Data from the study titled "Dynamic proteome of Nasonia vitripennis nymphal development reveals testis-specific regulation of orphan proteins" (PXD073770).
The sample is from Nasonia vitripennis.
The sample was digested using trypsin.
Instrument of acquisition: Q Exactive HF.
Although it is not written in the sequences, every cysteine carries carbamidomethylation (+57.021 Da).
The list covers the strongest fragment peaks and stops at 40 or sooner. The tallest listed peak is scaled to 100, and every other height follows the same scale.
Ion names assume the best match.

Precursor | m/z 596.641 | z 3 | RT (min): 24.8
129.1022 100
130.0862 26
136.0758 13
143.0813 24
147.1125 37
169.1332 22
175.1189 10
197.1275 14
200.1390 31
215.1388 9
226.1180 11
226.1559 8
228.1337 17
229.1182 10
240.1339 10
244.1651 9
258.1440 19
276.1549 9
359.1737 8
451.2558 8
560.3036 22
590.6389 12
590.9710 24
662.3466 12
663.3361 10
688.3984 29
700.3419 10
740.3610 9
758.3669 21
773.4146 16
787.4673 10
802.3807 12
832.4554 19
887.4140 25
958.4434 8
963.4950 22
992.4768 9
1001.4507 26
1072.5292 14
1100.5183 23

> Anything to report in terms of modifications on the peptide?
None to report.

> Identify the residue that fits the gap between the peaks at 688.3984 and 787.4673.
The gap equals 99.0689 and corresponds to valine (V), which has a residue mass of 99.0684.

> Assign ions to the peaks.
129.1022 -> y1-H2O, 130.0862 -> y1-NH3, 147.1125 -> y1, 215.1388 -> a2, 258.1440 -> y2-H2O, 276.1549 -> y2, 451.2558 -> y8++, 560.3036 -> y5, 590.6389 -> p-H2O+++, 590.9710 -> p-NH3+++, 688.3984 -> y6, 700.3419 -> b12++, 740.3610 -> b6-H2O, 758.3669 -> b6, 787.4673 -> y7, 887.4140 -> b7, 1001.4507 -> b8, 1072.5292 -> a9, 1100.5183 -> b9

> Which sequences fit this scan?
ELRETEENVKNGIEK (near certain, 99%)
Apparently also in the isolation window: NIMAVVNHHR [z=2] - 175.1189 -> y1, 228.1337 -> b2, 359.1737 -> b3, 662.3466 -> y5, 832.4554 -> y7, 963.4950 -> y8